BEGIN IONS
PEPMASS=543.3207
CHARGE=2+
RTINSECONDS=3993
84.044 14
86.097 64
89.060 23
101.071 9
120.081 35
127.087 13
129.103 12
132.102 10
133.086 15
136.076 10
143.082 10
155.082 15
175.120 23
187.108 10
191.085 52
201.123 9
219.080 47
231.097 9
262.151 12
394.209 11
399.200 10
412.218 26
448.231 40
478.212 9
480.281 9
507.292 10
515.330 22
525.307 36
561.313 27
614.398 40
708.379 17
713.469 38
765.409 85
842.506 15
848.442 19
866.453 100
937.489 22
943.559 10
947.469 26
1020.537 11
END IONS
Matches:
* AATEVVNILR (prob. 99%)
Mods: none
Molecular formula: C47H84N14O15
Calculated mass: 1084.6241 Da
Bonds covered: 6 of 9
Source protein: Mitochondrial sodium/calcium exchanger protein (SLC8B1, Q6J4K2)
Protein positions: 436-445
Precursor neutral mass: 1084.627 Da
Order taken from the database: N7-L9
Fragment matches:
* 175.120 = y1
* 515.330 = y4
* 614.398 = y5
* 713.469 = y6
* 842.506 = y7
* 943.559 = y8
* 143.082 = b2
* 84.044 = immonium E-H2O
* 86.097 = immonium L/I
Probable co-eluting peptide: M[Oxidation]ATGFIWSR (2+), giving b2 219.080, y2 262.151, y3 448.231, y4 561.313, y5 708.379, y6 765.409, y7 866.453, y8 937.489

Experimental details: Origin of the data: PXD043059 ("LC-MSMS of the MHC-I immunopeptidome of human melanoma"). The sample was obtained from Homo sapiens. The sample: extract: MHC class I immunoprecipitated peptides. The peptides under study were measured in the absence of a protease digestion step. Acquisition was done on orbitrap.